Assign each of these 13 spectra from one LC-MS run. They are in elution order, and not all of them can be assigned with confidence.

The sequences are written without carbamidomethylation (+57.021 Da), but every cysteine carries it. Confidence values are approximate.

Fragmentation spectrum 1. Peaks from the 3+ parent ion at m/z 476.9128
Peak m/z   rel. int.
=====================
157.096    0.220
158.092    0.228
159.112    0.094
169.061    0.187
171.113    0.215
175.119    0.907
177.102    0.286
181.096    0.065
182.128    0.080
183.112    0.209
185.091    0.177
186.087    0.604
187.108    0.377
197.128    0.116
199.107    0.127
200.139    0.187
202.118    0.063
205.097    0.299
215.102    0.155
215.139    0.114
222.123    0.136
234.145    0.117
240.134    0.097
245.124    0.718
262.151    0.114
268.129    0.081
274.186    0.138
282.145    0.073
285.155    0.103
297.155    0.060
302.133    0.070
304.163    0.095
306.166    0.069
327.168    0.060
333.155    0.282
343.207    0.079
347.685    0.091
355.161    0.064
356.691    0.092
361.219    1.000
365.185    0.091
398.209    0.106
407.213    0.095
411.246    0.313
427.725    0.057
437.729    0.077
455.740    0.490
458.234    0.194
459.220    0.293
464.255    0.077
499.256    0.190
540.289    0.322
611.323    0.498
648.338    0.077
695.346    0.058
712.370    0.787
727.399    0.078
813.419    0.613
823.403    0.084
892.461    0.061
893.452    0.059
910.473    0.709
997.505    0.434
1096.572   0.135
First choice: FGQVSPTTAEHVR
Conf.: 99%
Formula: C62H97N19O20
Precursor mass error: +0.6 ppm
Fragment assignments: 157.096 is int(SP-CO); 158.092 is y1-NH3; 159.112 is int(VS-CO); 171.113 is int(PT-CO); 175.119 is y1; 177.102 is a2; 181.096 is int(PT-H2O); 185.091 is int(SP); 186.087 is int(GQ); 187.108 is int(VS); 199.107 is int(PT); 205.097 is b2; 274.186 is y2; 285.155 is int(GQV); 302.133 is int(TAE); 306.166 is y5++; 333.155 is b3; 347.685 is y6-H2O++; 356.691 is y6++; 398.209 is y7-H2O++; 407.213 is y7++; 411.246 is y3; 455.740 is y8++; 499.256 is y9++; 540.289 is y4; 611.323 is y5; 695.346 is y6-NH3; 712.370 is y6; 813.419 is y7; 892.461 is y8-H2O; 893.452 is y8-NH3; 910.473 is y8; 997.505 is y9; 1096.572 is y10

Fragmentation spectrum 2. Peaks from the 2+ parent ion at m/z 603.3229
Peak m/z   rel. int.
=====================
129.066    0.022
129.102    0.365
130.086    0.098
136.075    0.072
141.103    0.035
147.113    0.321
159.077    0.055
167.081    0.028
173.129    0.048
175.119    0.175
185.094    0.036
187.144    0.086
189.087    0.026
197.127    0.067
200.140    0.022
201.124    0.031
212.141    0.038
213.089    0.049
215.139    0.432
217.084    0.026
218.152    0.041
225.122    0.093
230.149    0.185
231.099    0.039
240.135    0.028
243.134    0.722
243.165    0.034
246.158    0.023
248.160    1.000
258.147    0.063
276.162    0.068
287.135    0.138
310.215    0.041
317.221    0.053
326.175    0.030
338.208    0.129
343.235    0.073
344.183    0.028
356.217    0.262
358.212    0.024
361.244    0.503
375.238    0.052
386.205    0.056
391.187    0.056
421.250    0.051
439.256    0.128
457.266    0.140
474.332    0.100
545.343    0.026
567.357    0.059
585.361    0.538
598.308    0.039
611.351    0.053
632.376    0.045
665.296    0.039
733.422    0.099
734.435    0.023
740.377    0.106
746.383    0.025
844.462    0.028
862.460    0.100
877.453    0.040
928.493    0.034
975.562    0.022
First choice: ETIETSAVVTR
Conf.: 90%
Formula: C50H88N14O20
Precursor mass error: +1.1 ppm
Fragment assignments: 175.119 is y1; 213.089 is b2-H2O; 231.099 is b2; 276.162 is y2; 326.175 is b3-H2O; 344.183 is b3; 358.212 is y3-NH3; 375.238 is y3; 545.343 is y5; 632.376 is y6; 733.422 is y7; 844.462 is y8-H2O; 862.460 is y8; 975.562 is y9

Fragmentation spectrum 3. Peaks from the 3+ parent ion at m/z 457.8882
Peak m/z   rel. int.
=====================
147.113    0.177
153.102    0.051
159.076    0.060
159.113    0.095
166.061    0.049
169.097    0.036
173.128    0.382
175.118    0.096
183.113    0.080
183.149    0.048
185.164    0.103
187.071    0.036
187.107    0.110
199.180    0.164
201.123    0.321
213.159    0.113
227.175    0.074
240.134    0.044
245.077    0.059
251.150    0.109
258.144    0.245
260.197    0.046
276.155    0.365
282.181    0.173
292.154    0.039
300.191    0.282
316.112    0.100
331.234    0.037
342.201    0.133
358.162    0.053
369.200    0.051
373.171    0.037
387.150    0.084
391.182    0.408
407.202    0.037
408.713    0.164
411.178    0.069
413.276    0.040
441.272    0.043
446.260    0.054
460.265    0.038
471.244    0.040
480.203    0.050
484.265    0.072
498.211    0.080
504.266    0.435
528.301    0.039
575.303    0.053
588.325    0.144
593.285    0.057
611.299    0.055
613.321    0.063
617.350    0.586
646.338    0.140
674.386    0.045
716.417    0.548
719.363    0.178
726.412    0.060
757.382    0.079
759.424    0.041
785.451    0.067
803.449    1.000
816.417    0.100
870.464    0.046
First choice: GEGCEIIMIGHR
Conf.: 90%
Formula: C56H94N18O18S2
Precursor mass error: -0.5 ppm
Fragment assignments: 159.076 is a2; 175.118 is y1; 187.071 is b2; 369.200 is y3; 613.321 is y5; 726.412 is y6
Further peaks fit a co-eluting peptide: IHCSILAEDAIK (3+), giving 147.113 is y1; 251.150 is b2; 260.197 is y2; 331.234 is y3; 411.178 is b3; 446.260 is y4; 498.211 is b4; 575.303 is y5; 611.299 is b5; 646.338 is y6; 759.424 is y7

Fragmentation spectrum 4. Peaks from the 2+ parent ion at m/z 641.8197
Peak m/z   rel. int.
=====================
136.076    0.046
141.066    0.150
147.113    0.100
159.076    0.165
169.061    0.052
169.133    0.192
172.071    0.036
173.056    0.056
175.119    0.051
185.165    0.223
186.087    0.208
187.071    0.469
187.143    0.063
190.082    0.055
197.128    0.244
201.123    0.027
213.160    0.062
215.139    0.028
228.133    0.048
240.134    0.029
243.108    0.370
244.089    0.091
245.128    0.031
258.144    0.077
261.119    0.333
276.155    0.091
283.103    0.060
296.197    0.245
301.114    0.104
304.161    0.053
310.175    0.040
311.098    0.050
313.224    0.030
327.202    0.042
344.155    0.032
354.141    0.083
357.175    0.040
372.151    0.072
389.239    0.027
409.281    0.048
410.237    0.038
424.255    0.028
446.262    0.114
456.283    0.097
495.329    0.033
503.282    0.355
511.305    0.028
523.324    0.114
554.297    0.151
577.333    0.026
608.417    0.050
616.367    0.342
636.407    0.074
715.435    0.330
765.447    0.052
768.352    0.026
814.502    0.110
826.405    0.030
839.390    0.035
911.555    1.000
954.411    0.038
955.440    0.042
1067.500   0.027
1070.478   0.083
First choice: VLDESNAPFYK
Conf.: 90%
Formula: C59H87N13O19
Precursor mass error: +0.6 ppm
Fragment assignments: 136.076 is immonium Y; 147.113 is y1; 185.165 is a2; 213.160 is b2; 310.175 is y2; 554.297 is y4; 1070.478 is y9
Further peaks fit a co-eluting peptide: ADGQPVVIGGIEK (2+), giving 187.071 is b2; 276.155 is y2; 372.151 is b4; 389.239 is y3; 446.262 is y4; 503.282 is y5; 616.367 is y6; 715.435 is y7; 814.502 is y8; 911.555 is y9

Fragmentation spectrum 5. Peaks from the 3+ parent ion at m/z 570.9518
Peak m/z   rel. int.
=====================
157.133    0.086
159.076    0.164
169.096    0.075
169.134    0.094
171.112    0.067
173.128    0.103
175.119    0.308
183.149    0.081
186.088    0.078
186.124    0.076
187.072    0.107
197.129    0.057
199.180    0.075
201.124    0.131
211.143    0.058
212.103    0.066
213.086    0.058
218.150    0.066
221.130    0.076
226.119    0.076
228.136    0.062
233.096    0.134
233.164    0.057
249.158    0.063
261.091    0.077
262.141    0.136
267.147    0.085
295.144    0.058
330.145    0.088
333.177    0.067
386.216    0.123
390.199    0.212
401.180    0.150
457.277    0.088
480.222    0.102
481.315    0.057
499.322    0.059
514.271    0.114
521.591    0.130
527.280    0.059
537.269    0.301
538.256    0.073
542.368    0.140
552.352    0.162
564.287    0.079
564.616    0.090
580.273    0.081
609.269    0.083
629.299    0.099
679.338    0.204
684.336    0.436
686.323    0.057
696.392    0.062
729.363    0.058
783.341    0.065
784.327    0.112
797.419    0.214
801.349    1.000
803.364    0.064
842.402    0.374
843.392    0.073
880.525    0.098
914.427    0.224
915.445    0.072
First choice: RTGAQDGDIIFFGADK
Conf.: 99%
Formula: C75H115N21O25
Precursor mass error: -2.2 ppm
Fragment assignments: 159.076 is int(TG); 187.072 is int(AD); 262.141 is y2; 267.147 is int(FF-CO); 295.144 is int(FF); 333.177 is y3; 386.216 is b4; 390.199 is y4; 401.180 is b8++; 514.271 is b5; 537.269 is y5; 629.299 is b6; 684.336 is y6; 686.323 is b7; 783.341 is b8-H2O; 784.327 is b8-NH3; 797.419 is y7; 801.349 is b8; 914.427 is b9

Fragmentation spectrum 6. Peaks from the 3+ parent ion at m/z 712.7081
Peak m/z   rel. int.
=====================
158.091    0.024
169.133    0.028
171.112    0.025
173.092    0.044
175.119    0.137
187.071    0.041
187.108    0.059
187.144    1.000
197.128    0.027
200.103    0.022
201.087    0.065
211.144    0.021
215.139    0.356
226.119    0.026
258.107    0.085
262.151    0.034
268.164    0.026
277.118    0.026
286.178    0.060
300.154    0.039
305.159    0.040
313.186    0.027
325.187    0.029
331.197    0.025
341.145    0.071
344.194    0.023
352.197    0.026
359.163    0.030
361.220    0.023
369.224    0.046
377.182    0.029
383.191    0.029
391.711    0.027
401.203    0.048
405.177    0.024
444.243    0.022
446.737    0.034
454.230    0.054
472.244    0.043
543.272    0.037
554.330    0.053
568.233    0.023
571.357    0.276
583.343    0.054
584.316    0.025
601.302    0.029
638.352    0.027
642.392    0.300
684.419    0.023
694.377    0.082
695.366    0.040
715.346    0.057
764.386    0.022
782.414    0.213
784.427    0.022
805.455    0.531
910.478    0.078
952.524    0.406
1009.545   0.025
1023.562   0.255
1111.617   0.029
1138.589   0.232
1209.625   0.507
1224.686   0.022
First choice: AELPAGVFGADVVQPTTNPPR
Conf.: 90%
Formula: C95H150N26O30
Precursor mass error: +0.6 ppm
Fragment assignments: 158.091 is y1-NH3; 173.092 is a2; 175.119 is y1; 201.087 is b2; 286.178 is a3; 352.197 is y3-NH3; 369.224 is y3; 391.711 is y7++; 446.737 is y8-H2O++; 584.316 is y5; 638.352 is b7; 782.414 is y7; 910.478 is y8; 1009.545 is y9

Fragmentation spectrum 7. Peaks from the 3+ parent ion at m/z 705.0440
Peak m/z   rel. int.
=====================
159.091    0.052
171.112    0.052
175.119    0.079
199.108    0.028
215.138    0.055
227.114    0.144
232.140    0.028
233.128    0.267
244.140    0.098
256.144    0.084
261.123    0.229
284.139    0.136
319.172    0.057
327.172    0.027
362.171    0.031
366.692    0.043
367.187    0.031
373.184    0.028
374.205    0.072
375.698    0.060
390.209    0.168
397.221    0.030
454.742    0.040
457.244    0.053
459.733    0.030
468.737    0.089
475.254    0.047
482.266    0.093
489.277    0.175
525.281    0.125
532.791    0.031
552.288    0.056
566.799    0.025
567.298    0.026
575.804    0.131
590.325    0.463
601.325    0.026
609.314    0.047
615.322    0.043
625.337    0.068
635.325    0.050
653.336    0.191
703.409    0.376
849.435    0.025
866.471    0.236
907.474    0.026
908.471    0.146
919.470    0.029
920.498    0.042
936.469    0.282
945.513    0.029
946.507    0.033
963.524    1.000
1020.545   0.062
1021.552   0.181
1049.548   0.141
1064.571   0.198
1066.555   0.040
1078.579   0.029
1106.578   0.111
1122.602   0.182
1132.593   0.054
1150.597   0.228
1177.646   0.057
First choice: SRPPNTPWLTPYLTVASGR
Conf.: 99%
Formula: C96H149N27O27
Precursor mass error: -0.7 ppm
Fragment assignments: 159.091 is immonium W; 171.112 is int(VA); 175.119 is y1; 199.108 is int(TP); 215.138 is int(LT); 227.114 is b2-NH3; 232.140 is y2; 233.128 is int(PY-CO); 244.140 is b2; 256.144 is int(PW-CO); 261.123 is int(PY); 284.139 is int(PW); 319.172 is y3; 327.172 is b6++; 362.171 is int(TPY); 366.692 is b7-H2O++; 367.187 is b7-NH3++; 373.184 is y4-NH3; 374.205 is int(PYL); 375.698 is b7++; 390.209 is y4; 397.221 is int(PWL); 459.733 is b8-H2O++; 468.737 is b8++; 475.254 is int(LTPY); 482.266 is y9++; 489.277 is y5; 525.281 is b9++; 532.791 is y10++; 552.288 is b5; 566.799 is b10-H2O++; 567.298 is b10-H2O++ isotope; 575.804 is b10++; 590.325 is y6; 615.322 is b11-H2O++; 625.337 is a6; 635.325 is b6-H2O; 653.336 is b6; 703.409 is y7; 866.471 is y8; 908.471 is a8; 936.469 is b8; 945.513 is y9-H2O; 946.507 is y9-H2O isotope; 963.524 is y9; 1021.552 is a9; 1049.548 is b9; 1064.571 is y10; 1122.602 is a10; 1132.593 is b10-H2O; 1150.597 is b10; 1177.646 is y11

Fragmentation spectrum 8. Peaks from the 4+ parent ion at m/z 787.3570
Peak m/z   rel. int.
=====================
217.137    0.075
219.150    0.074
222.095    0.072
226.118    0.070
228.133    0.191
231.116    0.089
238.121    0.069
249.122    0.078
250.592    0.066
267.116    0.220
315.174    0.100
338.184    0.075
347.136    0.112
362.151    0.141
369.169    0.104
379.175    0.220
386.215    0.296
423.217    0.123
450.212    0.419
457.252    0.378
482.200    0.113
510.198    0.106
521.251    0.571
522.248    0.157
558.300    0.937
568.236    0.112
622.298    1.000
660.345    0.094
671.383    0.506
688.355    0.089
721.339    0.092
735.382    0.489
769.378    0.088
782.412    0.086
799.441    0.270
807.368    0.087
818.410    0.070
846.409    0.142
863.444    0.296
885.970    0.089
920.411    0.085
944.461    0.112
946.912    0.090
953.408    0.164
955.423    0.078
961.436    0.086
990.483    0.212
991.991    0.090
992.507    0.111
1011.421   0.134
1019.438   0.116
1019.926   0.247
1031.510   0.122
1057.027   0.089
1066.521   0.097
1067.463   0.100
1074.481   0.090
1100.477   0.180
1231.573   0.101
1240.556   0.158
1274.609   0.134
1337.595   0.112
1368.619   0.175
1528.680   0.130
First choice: ASMGYCGASSIAQWHETAEFVQITAAGM[+15.9949]R
Conf.: 90%
Formula: C134H204N38O44S3
Precursor mass error: -2.1 ppm
Fragment assignments: 347.136 is b4; 362.151 is y3-NH3; 379.175 is y3; 386.215 is y4-CH4SO; 423.217 is y8-H2O++; 450.212 is y4; 457.252 is y5-CH4SO; 510.198 is b5; 521.251 is y5; 558.300 is y6-CH4SO; 622.298 is y6; 671.383 is y7-CH4SO; 735.382 is y7; 799.441 is y8-CH4SO; 846.409 is y8-NH3; 863.444 is y8; 1019.438 is b19++; 1031.510 is y18++

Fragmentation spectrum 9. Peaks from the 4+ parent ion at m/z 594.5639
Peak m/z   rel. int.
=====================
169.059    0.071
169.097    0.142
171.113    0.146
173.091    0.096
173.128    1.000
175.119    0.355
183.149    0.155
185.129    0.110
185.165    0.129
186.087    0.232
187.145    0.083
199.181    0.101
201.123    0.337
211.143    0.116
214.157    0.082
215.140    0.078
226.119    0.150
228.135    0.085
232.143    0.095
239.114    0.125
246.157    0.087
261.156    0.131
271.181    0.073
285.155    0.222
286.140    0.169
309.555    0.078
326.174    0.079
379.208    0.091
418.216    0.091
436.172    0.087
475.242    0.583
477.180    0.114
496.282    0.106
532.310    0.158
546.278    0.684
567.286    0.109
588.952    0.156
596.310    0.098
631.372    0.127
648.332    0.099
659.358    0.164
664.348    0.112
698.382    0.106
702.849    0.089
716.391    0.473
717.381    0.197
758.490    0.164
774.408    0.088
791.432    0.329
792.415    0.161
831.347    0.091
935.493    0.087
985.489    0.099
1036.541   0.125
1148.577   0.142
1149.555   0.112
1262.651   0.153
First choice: NAVTDLKQDYIVADIGLAGWGR
Conf.: 99%
Formula: C106H167N29O33
Precursor mass error: -0.7 ppm
Fragment assignments: 169.059 is b2-NH3; 175.119 is y1; 186.087 is b2; 232.143 is y2; 285.155 is b3; 286.140 is int(VAD); 418.216 is y3; 475.242 is y4; 546.278 is y5; 596.310 is b6-H2O; 659.358 is y6; 716.391 is y7; 792.415 is parent+++; 985.489 is b9; 1148.577 is b10

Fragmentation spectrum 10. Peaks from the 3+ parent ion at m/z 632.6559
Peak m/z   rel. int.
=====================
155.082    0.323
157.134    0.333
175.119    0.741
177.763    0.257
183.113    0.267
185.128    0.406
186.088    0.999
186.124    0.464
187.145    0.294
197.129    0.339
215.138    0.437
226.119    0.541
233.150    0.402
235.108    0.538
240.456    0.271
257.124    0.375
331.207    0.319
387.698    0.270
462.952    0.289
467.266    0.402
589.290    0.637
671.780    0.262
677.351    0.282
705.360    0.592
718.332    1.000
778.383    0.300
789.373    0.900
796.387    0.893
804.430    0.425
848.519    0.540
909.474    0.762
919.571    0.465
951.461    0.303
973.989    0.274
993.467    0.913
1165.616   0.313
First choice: FPFALEVVGFAEEEGVR
Conf.: 99%
Formula: C89H130N20O26
Precursor mass error: -0.3 ppm
Fragment assignments: 175.119 is y1; 331.207 is y3; 589.290 is y5; 705.360 is b6; 718.332 is y6; 789.373 is y7; 804.430 is b7; 993.467 is y9

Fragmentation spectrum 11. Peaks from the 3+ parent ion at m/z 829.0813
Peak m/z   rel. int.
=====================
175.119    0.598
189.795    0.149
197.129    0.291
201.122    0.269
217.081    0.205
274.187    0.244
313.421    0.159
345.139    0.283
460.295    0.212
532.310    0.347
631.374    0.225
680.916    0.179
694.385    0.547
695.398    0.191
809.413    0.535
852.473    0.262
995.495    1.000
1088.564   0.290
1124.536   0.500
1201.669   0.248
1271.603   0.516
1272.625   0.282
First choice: TDQPVTLSSLTAFEWDSFSVVR
Conf.: 90%
Formula: C112H169N27O37
Precursor mass error: +1.9 ppm
Fragment assignments: 175.119 is y1; 197.129 is int(PV); 201.122 is int(VT); 217.081 is b2; 274.187 is y2; 345.139 is b3; 694.385 is y6; 809.413 is y7; 995.495 is y8; 1124.536 is y9; 1271.603 is y10

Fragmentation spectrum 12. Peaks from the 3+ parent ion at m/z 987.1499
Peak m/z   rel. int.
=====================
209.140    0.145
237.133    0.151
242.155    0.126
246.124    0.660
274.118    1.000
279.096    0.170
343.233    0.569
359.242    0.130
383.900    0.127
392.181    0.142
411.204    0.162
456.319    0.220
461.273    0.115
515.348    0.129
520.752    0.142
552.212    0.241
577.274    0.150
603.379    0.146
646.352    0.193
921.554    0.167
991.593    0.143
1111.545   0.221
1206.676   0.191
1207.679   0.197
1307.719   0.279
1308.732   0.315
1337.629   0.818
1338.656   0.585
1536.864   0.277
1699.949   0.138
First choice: HVPENPFFAANADIVPELETYMDALR
Conf.: 60%
Fragment assignments: 209.140 is a2; 237.133 is b2; 359.242 is y3; 411.204 is b7++; 577.274 is b5; 1111.545 is y9; 1337.629 is y11

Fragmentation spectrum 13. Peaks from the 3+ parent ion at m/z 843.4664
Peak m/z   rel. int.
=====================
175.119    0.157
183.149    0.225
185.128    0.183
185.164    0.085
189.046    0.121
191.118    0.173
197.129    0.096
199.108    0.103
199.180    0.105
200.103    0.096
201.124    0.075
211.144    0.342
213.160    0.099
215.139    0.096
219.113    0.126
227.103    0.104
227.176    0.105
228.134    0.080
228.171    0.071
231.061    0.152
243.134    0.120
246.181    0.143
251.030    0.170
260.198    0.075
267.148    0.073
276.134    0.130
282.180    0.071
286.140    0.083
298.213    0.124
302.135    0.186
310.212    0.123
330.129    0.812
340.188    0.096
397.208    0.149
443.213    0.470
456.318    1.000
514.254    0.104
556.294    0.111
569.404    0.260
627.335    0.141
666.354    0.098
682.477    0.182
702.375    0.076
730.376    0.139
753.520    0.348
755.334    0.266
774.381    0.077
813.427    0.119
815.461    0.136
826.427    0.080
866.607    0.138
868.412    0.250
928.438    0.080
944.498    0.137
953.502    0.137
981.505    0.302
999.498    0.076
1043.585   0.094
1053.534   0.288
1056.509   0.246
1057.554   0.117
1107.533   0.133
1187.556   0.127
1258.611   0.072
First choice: DDVLIAFSNSGETAELLAIIPIVK
Conf.: 90%
Formula: C115H190N26O37
Precursor mass error: -0.5 ppm
Fragment assignments: 228.171 is y2-H2O; 231.061 is b2; 246.181 is y2; 298.213 is int(LIA); 302.135 is a3; 310.212 is int(PIV); 330.129 is b3; 443.213 is b4; 456.318 is y4; 556.294 is b5; 569.404 is y5; 627.335 is b6; 753.520 is y7; 866.607 is y8; 1043.585 is y20++
Further peaks fit a co-eluting peptide: FFDGPIALSGSIATGEAVLAAQAMGADFAYVGTR (4+), giving 175.119 is y1; 666.354 is y6; 813.427 is y7; 1056.509 is y10; 1187.556 is y11

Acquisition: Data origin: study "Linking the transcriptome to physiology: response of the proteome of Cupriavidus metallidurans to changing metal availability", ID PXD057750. The sample originates from Cupriavidus metallidurans CH34. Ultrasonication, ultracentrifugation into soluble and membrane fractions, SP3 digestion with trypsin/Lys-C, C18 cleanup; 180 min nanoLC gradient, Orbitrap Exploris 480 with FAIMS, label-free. Conditions of this sample: medium: Tris-buffered mineral salt medium with sodium gluconate. Protease: trypsin. The fragmentation method was HCD, and the measurements were made on Orbitrap Exploris 480.